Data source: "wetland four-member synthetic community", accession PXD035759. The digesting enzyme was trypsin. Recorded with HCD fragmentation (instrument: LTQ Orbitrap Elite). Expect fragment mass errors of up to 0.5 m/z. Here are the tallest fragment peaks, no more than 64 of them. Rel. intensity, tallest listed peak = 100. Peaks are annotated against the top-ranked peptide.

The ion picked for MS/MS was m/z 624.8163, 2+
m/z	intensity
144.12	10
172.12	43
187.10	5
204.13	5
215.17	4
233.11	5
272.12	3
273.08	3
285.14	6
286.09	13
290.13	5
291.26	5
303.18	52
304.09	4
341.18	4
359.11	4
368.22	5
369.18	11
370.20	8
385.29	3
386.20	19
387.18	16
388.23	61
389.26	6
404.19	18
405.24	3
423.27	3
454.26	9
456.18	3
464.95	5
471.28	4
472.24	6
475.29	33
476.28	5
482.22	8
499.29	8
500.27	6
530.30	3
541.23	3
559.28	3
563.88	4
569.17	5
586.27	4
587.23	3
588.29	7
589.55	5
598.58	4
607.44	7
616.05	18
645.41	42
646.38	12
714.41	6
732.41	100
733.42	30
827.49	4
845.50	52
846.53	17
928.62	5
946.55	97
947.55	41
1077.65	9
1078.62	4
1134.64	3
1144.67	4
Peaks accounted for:
  144.12 a2
  172.12 b2
  187.10 y2-NH3
  204.13 y2
  285.14 b3-H2O
  286.09 b3-NH3
  291.26 y3
  303.18 b3
  386.20 b4-H2O
  388.23 y4
  389.26 y4 isotope
  404.19 b4
  405.24 b4 isotope
  423.27 y9^2+
  475.29 y5
  476.28 y5 isotope
  499.29 b5-H2O
  586.27 b6-H2O
  588.29 y6
  616.05 p-H2O^2+
  645.41 y7
  646.38 y7 isotope
  714.41 y8-H2O
  732.41 y8
  733.42 y8 isotope
  827.49 y9-H2O
  845.50 y9
  846.53 y9 isotope
  928.62 y10-H2O
  946.55 y10
  947.55 y10 isotope
  1077.65 y11
  1078.62 y11 isotope
  1134.64 y12
Leading candidate: NGMTLSGLSPSGK
Certainty: 0.99
Modifications: none
Formula: C51H89N15O19S
Precursor error: +0.0 ppm
Share of listed intensity explained: 82%
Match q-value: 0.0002
Measured neutral mass: 1247.618 Da